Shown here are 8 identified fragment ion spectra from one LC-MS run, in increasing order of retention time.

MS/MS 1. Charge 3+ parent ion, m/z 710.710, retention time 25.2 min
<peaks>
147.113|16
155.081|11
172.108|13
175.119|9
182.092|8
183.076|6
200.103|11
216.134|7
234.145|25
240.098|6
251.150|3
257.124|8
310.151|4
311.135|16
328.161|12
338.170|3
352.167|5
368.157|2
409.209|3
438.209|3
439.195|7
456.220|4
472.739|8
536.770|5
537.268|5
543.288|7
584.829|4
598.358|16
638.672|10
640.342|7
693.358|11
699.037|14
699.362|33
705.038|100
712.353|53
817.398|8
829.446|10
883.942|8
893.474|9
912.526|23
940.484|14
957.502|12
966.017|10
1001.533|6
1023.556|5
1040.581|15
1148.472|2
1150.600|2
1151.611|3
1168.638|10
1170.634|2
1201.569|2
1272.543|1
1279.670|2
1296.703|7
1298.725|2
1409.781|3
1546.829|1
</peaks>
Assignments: y_1 = 147.113; int(PG) = 155.081; a_2 = 172.108; b_2-H2O = 182.092; b_2-NH3 = 183.076; b_2 = 200.103; y_2-H2O = 216.134; y_2 = 234.145; int(HL) = 251.150; int(QQ) = 257.124; b_3-H2O = 310.151; b_3-NH3 = 311.135; b_3 = 328.161; b_6-H2O(2+) = 352.167; b_4-H2O = 438.209; b_4-NH3 = 439.195; b_4 = 456.220; b_8-H2O(2+) = 472.739; b_9-H2O(2+) = 536.770; b_9-H2O(2+)+i = 537.268; y_11(2+) = 584.829; y_6 = 598.358; y_12-NH3(2+) = 640.342; p-NH3(3+) = 705.038; b_7-NH3 = 817.398; y_15-NH3(2+) = 829.446; b_16-NH3(2+) = 883.942; y_16-NH3(2+) = 893.474; y_9 = 912.526; b_17-NH3(2+) = 940.484; y_17-NH3(2+) = 957.502; y_17(2+) = 966.017; y_18(2+) = 1001.533; y_10-NH3 = 1023.556; y_10 = 1040.581; y_11-NH3 = 1151.611; y_11 = 1168.638; b_10-NH3 = 1201.569; y_12-NH3 = 1279.670; y_12 = 1296.703; y_13 = 1409.781
Possible sequences:
- QAQQQHLQQQGTRPPGLSK (confidence 99%)
Measured neutral mass: 2129.108 Da; Order not fixed by the main ion series: Q5-H6, G11-R13, P14-L17

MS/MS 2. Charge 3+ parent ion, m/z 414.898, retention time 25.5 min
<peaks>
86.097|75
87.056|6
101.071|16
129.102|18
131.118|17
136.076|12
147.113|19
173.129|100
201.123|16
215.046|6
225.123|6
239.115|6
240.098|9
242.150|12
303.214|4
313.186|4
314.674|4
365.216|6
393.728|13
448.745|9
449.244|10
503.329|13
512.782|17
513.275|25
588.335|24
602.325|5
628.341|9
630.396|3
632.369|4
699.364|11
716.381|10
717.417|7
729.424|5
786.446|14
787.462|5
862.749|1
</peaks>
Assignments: imm. L/I = 86.097; imm. Q = 101.071; y_1-H2O = 129.102; y_1 = 147.113; a_2 = 173.129; b_2 = 201.123; int(LQ) = 242.150; y_2 = 303.214; y_6(2+) = 365.216; y_7(2+) = 393.728; y_8-NH3(2+) = 449.244; y_4 = 503.329; y_9-H2O(2+) = 512.782; y_9-NH3(2+) = 513.275; y_5 = 632.369; y_6 = 729.424; y_7 = 786.446
Possible sequences:
- SLQQGPESLRK (confidence 99%)
Measured neutral mass: 1241.672 Da; Order not fixed by the main ion series: S1-L2, S8-L9

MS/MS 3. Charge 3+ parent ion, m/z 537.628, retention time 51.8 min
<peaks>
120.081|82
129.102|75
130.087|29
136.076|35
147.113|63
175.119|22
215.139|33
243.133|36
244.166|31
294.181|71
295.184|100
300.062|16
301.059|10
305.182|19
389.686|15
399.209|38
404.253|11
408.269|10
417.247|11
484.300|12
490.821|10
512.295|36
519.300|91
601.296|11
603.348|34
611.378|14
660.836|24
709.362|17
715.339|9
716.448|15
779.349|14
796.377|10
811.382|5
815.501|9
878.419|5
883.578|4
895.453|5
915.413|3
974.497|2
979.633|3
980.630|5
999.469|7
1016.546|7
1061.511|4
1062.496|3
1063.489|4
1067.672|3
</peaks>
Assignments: y_1-H2O = 129.102; y_1-NH3 = 130.087; y_1 = 147.113; y_3 = 305.182; b_7-H2O(2+) = 389.686; y_4 = 404.253; y_6 = 603.348; b_7-NH3 = 779.349; b_7 = 796.377; y_8 = 815.501; b_8-NH3 = 878.419; b_8 = 895.453
Possible sequences:
- QAMHSLQVLAQVTGK (confidence 90%)
Measured neutral mass: 1609.862 Da; Order not fixed by the main ion series: Q1-Q7, A10-Q11, T13-G14

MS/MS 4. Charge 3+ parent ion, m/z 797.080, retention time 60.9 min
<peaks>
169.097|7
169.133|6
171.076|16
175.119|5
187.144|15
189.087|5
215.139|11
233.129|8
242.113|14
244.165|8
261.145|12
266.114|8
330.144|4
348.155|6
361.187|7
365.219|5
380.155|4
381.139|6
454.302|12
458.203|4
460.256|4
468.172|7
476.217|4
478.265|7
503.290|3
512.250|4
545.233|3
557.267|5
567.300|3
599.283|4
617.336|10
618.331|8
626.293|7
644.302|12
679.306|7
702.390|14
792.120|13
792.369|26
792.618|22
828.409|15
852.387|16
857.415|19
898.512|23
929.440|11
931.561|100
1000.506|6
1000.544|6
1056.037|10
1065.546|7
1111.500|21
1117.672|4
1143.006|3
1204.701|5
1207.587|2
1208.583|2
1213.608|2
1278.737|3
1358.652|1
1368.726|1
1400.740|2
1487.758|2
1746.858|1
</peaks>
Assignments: b_2-H2O = 171.076; b_2 = 189.087; b_3-H2O = 242.113; y_2 = 261.145; b_6 = 557.267; b_13-H2O(2+) = 644.302; b_21-H2O(2+) = 1056.037; y_20(2+) = 1065.546; b_11 = 1111.500; y_12 = 1278.737; b_17 = 1746.858
Possible sequences:
- TSAPAEAPRDDPPKAELPAITIE (confidence 90%)
Measured neutral mass: 2388.218 Da; Order not fixed by the main ion series: T1-S2, P4-E6, A7-D11, P12-L17, P18-T21, I22-E23

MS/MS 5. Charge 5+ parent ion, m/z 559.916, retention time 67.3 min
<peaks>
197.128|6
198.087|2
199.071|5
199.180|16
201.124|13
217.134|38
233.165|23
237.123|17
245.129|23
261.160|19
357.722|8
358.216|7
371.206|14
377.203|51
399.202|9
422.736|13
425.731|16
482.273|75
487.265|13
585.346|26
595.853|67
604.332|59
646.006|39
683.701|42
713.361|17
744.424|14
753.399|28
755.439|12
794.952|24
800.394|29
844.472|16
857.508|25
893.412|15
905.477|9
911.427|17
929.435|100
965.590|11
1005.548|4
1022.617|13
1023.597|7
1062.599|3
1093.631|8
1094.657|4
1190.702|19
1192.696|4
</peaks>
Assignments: int(PF-CO) = 217.134; int(PF) = 245.129; b_6(2+) = 377.203; int(PFPG) = 399.202; b_7(2+) = 425.731; b_8(2+) = 482.273; y_6 = 585.346; y_13(2+) = 595.853; b_10(2+) = 604.332; b_6 = 753.399; y_17(2+) = 794.952; y_10 = 965.590; y_11 = 1022.617; y_13 = 1190.702
Possible sequences:
- RRPEVDPLPFPGPFPAGPLAVAGGPRK (confidence 90%)
Measured neutral mass: 2794.544 Da; Order not fixed by the main ion series: R1-D6, P9-F10, P11-F14, P15-A16, P18-V21, A22-K27

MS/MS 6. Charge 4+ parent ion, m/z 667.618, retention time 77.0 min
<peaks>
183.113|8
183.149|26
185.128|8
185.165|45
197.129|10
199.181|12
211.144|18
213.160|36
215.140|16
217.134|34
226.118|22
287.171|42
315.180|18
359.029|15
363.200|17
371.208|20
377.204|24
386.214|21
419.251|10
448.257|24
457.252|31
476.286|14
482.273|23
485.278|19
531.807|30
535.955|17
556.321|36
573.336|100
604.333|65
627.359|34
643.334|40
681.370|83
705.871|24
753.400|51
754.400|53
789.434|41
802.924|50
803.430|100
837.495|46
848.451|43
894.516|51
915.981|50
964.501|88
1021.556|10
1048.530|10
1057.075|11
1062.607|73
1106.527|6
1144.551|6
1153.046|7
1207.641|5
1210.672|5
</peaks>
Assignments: int(PL-CO) = 183.149; int(LA) = 185.128; int(PL) = 211.144; int(PAG) = 226.118; b_6(2+) = 377.204; y_4 = 386.214; y_9(2+) = 419.251; y_5 = 457.252; b_8(2+) = 482.273; y_12(2+) = 531.807; b_14(3+) = 535.955; y_6 = 556.321; b_10(2+) = 604.333; y_7 = 627.359; b_12(2+) = 681.370; b_6 = 753.400; b_14(2+) = 803.430; y_9 = 837.495; y_10 = 894.516; b_17(2+) = 915.981; y_12 = 1062.607
Possible sequences:
- RRPEVDPLPFPGPFPAGPLAVAGGPR (confidence 90%)
Measured neutral mass: 2666.443 Da; Order not fixed by the main ion series: R1-D6, P7-L8, P9-F10, P11-G12, P13-F14, P15-A16, P18-L19, G23-R26

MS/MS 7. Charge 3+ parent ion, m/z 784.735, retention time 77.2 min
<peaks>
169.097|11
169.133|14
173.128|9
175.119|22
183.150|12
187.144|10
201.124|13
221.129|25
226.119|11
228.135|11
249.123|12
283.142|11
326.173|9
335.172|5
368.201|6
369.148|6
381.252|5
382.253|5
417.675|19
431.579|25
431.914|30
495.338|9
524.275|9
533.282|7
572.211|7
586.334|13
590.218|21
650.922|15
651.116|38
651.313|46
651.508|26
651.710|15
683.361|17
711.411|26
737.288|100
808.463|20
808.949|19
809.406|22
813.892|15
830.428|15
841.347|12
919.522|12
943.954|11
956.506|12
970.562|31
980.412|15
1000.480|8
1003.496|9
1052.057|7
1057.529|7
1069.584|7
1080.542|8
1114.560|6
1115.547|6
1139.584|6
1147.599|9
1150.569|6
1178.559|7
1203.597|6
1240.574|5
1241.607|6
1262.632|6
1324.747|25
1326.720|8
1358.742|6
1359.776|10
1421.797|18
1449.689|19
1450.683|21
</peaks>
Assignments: y_4-NH3(2+) = 201.124; b_6(2+) = 369.148; b_7(2+) = 417.675; b_5-H2O = 572.211; b_5 = 590.218; y_15(2+) = 711.411; b_6 = 737.288; y_17(2+) = 808.463; y_10 = 970.562; b_20(2+) = 1003.496; y_14 = 1324.747; y_15 = 1421.797
Possible sequences:
- HSDSYFPPPPGTVGGPVLEALSK (confidence 90%)
Measured neutral mass: 2351.183 Da; Order not fixed by the main ion series: H1-Y5, P10-V13, G14-A20, L21-K23

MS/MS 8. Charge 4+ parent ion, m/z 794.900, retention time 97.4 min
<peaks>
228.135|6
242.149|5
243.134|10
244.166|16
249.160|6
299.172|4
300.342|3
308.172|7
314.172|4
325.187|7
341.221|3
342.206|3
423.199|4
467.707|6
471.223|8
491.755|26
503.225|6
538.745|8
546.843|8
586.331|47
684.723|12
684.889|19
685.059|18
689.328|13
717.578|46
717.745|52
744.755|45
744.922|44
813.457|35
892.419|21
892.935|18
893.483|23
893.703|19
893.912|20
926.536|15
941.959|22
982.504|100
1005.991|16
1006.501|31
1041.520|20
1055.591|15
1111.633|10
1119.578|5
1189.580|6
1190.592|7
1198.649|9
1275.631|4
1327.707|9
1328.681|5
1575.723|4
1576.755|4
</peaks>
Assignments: int(AVQ) = 299.172; b_3 = 308.172; int(ALE) = 314.172; b_4 = 423.199; b_8(2+) = 467.707; int(PPFE) = 471.223; y_8(2+) = 491.755; b_9(2+) = 503.225; b_10(2+) = 538.745; int(PPFEFA) = 689.328; b_17(2+) = 892.419; b_18(2+) = 941.959; y_8 = 982.504; b_19(2+) = 1005.991; b_19(2+)+i = 1006.501
Possible sequences:
- AHVDSFNYAALEGLSHAVQAIPPFEFAFK (confidence 90%)
Measured neutral mass: 3175.571 Da; Order not fixed by the main ion series: A1-V3, S5-Y8, L11-A17, A20-I21, P22-K29

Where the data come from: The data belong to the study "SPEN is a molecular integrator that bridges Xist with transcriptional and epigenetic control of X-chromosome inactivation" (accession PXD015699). The sample was sourced from Mus musculus. Experimental condition: material: nuclear extract; extract: GFP-trap immunoprecipitate. The peptides come from proteins digested with trypsin. The instrument was Q Exactive HF-X, and the fragmentation method was HCD.